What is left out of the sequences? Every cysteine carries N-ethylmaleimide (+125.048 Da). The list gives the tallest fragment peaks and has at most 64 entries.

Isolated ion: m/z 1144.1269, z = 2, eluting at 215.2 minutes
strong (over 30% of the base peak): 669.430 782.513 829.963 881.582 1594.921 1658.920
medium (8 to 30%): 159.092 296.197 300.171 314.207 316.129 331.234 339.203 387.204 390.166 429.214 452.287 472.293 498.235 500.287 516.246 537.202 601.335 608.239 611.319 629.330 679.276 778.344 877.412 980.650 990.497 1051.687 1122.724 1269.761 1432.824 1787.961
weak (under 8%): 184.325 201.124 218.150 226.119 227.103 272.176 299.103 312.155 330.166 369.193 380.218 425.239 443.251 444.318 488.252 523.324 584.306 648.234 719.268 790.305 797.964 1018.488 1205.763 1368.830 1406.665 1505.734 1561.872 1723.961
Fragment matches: 159.092 [immonium W], 201.124 [b2+], 218.150 [y2+], 226.119 [internal PQ], 227.103 [internal EP], 272.176 [internal LW-CO], 296.197 [b3-H2O+], 300.171 [internal LW], 314.207 [b3+], 316.129 [internal WE], 331.234 [y3+], 339.203 [internal LPQ], 369.193 [internal SLW-H2O], 387.204 [internal SLW], 390.166 [internal PEY], 429.214 [internal LWE], 444.318 [y4+], 452.287 [internal LPQL], 472.293 [a4+], 500.287 [b4+], 516.246 [internal SLWE], 523.324 [internal PQLLA], 537.202 [internal PEYM(+15.99)], 601.335 [a5+], 608.239 [internal PEYM(+15.99)A], 611.319 [b5-H2O+], 629.330 [b5+], 669.430 [y6+], 679.276 [internal PEYM(+15.99)AA], 782.513 [y7+], 797.964 [y15-CH4SO++], 829.963 [y15++], 881.582 [y8+], 980.650 [y9+], 990.497 [a8+], 1018.488 [b8+], 1051.687 [y10+], 1122.724 [y11+], 1205.763 [y12-CH4SO+], 1269.761 [y12+], 1368.830 [y13-CH4SO+], 1406.665 [b12+], 1432.824 [y13+], 1505.734 [b13+], 1561.872 [y14+], 1594.921 [y15-CH4SO+], 1658.920 [y15+], 1723.961 [y16-CH4SO+], 1787.961 [y16+]
Plausible peptides:
1. LSLWEPEYM(+15.99)AAVVLPQLLAK (confidence 99%)
PTMs: oxidation on M9; Elemental formula: C108H171N23O29S; Theoretical neutral mass: 2286.2334 Da; Precursor error: +2.6 ppm; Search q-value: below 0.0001; Precursor neutral mass: 2286.239 Da; Stretches of unproven order: L1-S2, P15-Q16, A19-K20

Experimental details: Organism of origin: Drosophila melanogaster. Sample conditions: strain: S2R+; material: cells; genotype: control knockdown (lacZ dsRNA). The sample was digested using trypsin. MS2 spectra: HCD, acquired on Q Exactive Plus.